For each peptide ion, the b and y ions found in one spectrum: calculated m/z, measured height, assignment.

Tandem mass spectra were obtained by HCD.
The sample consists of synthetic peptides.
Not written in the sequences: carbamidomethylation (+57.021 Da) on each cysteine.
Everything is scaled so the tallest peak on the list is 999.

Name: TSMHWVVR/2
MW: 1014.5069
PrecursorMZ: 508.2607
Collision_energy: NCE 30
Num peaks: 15
175.1190 265 y1
189.0870 169 b2
274.1874 75 y2
348.7007 787 y5²⁺
373.2558 314 y3
414.2209 317 y6²⁺
457.1864 146 b4
457.7369 294 y7²⁺
559.3351 999 y4
643.2657 67 b5
696.3940 556 y5
742.3341 54 b6
827.4345 211 y6
841.4025 31 b7
914.4665 35 y7

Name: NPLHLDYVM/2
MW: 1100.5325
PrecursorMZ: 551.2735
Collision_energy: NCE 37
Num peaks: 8
150.0583 999 y1
212.1030 95 b2
249.1267 132 y2
325.1870 114 b3
462.2459 318 b4
575.3300 630 b5
690.3569 710 b6
853.4203 418 b7

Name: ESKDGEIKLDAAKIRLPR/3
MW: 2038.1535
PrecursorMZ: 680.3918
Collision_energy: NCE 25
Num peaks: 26
175.1190 66 y1
217.0819 48 b2
272.1717 44 y2
345.1768 49 b3
385.2558 28 y3
391.7716 14 y6²⁺
427.2902 19 y7²⁺
460.2038 224 b4
462.8087 846 y8²⁺
517.2253 29 b5
520.3222 94 y9²⁺
576.8642 197 y10²⁺
640.9117 512 y11²⁺
646.2679 68 b6
697.4537 613 y12²⁺
759.3519 34 b7
761.9750 163 y13²⁺
790.4858 999 y14²⁺
827.9598 21 b15²⁺
847.9992 911 y15²⁺
887.4469 16 b8
912.0467 101 y16²⁺
924.6102 27 y8
933.0282 19 b17²⁺
955.5627 16 y17²⁺
1115.5579 82 b10

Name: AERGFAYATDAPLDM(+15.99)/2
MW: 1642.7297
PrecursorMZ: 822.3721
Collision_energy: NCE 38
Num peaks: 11
166.0532 999 y1
201.0870 58 b2
281.0802 731 y2
357.1881 117 b3
394.1642 83 y3
491.2170 503 y4
632.3151 78 b6
795.3784 153 b7
866.4155 99 b8
1082.4901 831 b10
1153.5272 93 b11

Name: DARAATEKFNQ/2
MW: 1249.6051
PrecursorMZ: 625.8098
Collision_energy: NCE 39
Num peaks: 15
147.0764 290 y1
187.0713 66 b2
261.1194 104 y2
343.1725 160 b3
414.2096 75 b4
422.2196 35 b8²⁺
485.2467 171 b5
495.7538 273 b9²⁺
536.2827 26 y4
552.7753 82 b10²⁺
568.2964 159 y10²⁺
586.2944 236 b6
715.3369 999 b7
843.4319 514 b8
990.5003 62 b9

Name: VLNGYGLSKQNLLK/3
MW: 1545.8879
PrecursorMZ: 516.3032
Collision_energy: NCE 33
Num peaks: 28
147.1128 424 y1
187.1441 12 y3²⁺
213.1598 443 b2
244.1656 10 y4²⁺
260.1969 266 y2
327.2027 21 b3
372.2423 12 y6²⁺
373.2809 48 y3
384.2242 5 b4
415.7584 48 y7²⁺
472.3004 45 y8²⁺
487.3239 80 y4
500.8111 227 y9²⁺
582.3428 201 y10²⁺
587.8144 4 b11²⁺
604.3090 6 b6
610.8535 441 y11²⁺
615.3824 115 y5
667.8750 999 y12²⁺
717.3930 7 b7
724.4170 359 y13²⁺
743.4774 105 y6
804.4250 12 b8
830.5094 295 y7
943.5935 65 y8
1000.6149 322 y9
1163.6783 35 y10
1220.6997 35 y11

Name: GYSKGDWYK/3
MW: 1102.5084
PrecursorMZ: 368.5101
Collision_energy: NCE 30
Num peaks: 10
147.1128 550 y1
221.0921 31 b2
310.1761 333 y2
398.7030 175 y6²⁺
442.2191 328 y7²⁺
496.2554 254 y3
611.2824 74 y4
668.3038 999 y5
796.3988 27 y6
883.4308 24 y7

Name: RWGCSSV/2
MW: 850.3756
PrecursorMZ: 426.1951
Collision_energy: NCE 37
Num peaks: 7
118.0863 931 y1
205.1183 471 y2
343.1877 289 b2
400.2092 999 b3
560.2398 617 b4
647.2719 293 b5
734.3039 155 b6

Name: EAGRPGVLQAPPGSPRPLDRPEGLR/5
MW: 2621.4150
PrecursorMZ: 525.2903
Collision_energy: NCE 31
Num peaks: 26
175.1190 27 y1
201.0870 16 b2
345.2245 10 y3
364.2141 87 y6²⁺
390.7218 15 b8²⁺
414.2096 7 b4
435.9177 6 y11³⁺
454.7511 29 b9²⁺
483.9355 22 y13³⁺
490.2696 26 b10²⁺
516.2864 320 y14³⁺
526.7960 9 y9²⁺
548.6374 999 y15³⁺
571.3198 25 y5
572.3164 541 y16³⁺
615.0026 185 y17³⁺
652.6973 52 y18³⁺
653.3729 36 y11²⁺
667.3522 62 b7
725.3997 10 y13²⁺
727.4210 256 y6
773.9261 49 y14²⁺
780.4363 33 b8
822.4525 25 y15²⁺
908.4948 11 b9
979.5320 10 b10

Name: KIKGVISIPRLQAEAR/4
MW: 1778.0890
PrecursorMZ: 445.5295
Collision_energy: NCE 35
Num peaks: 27
175.1190 53 y1
223.6215 2 y4²⁺
242.1863 22 b2
246.1561 215 y2
263.6892 7 b5²⁺
314.1823 18 y8³⁺
320.2312 8 b6²⁺
363.7473 6 b7²⁺
370.2813 68 b3
375.1987 12 y3
422.2434 14 y7²⁺
427.3027 11 b4
446.2358 23 y4
470.7698 999 y8²⁺
513.3106 9 y14³⁺
526.3712 74 b5
527.3118 118 y9²⁺
570.8278 774 y10²⁺
574.2944 15 y5
627.3699 94 y11²⁺
639.4552 12 b6
676.9041 4 y12²⁺
687.3784 39 y6
705.4148 30 y13²⁺
726.4872 45 b7
769.4623 3 y14²⁺
940.5323 2 y8

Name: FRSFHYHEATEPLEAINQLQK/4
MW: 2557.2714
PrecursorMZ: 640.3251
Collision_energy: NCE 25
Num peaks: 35
147.1128 192 y1
275.1714 69 y2
315.6821 37 y5²⁺
372.2242 103 y6²⁺
388.2554 69 y3
407.7427 66 y7²⁺
426.2001 29 b10³⁺
469.2143 151 b11³⁺
472.2640 49 y8²⁺
501.5652 667 b12³⁺
516.3140 49 y4
538.2772 41 b4
539.2599 79 b13³⁺
552.7542 29 b8²⁺
574.3004 39 y15³⁺
577.3324 72 y10²⁺
582.2741 230 b14³⁺
588.2727 65 b9²⁺
605.9531 64 b15³⁺
630.3569 592 y5
638.7965 99 b10²⁺
703.3178 999 b11²⁺
724.3483 89 b18³⁺
743.4410 234 y6
751.8442 265 b12²⁺
762.0430 45 b19³⁺
804.4083 55 y20³⁺
808.3862 512 b13²⁺
814.4781 369 y7
838.3995 40 b6
872.9075 380 b14²⁺
908.4261 450 b15²⁺
943.5208 298 y8
964.9681 56 b16²⁺
1086.0189 39 b18²⁺

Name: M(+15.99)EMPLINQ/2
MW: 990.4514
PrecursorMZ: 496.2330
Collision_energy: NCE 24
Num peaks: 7
147.0764 926 y1
261.1194 930 y2
374.2034 132 y3
408.1258 506 b3
584.3402 151 y5
618.2626 999 b5
731.3466 824 b6

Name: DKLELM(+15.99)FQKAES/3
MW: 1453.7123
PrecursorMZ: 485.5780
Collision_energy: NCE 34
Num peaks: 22
106.0499 999 y1
235.0925 20 y2
243.6316 17 b4²⁺
244.1292 401 b2
300.1736 21 b5²⁺
306.1296 16 y3
357.2133 243 b3
373.6913 83 b6²⁺
428.6971 19 y7²⁺
434.2245 418 y4
447.2255 14 b7²⁺
486.2558 782 b4
562.2831 162 y5
575.3022 28 b9²⁺
599.3399 668 b5
610.8208 85 b10²⁺
675.3421 49 b11²⁺
709.3515 259 y6
746.3753 107 b6
856.3869 21 y7
893.4437 27 b7
1021.5023 40 b8